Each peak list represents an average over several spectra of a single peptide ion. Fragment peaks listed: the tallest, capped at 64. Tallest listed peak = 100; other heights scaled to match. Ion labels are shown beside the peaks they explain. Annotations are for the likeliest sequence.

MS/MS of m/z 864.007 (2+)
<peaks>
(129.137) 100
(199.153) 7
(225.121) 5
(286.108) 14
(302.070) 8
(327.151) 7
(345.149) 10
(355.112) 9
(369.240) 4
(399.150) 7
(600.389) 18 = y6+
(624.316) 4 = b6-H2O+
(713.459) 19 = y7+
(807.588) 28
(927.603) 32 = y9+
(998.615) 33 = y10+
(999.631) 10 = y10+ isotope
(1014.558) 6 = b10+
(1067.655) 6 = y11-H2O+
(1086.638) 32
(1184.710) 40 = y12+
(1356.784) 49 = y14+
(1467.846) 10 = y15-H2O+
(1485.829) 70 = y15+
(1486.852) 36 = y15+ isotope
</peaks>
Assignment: LKEGDVSATLLALAGLR
Confidence: 0.90
Alternatives: nothing close
Modified residues: none
Chemical formula: C76H135N21O24
Monoisotopic mass: 1725.9989 Da
Intensity explained: 59%
Bond coverage: 7 of 16

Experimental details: The biological source of the sample is Zea mays. Fragmentation was carried out by HCD.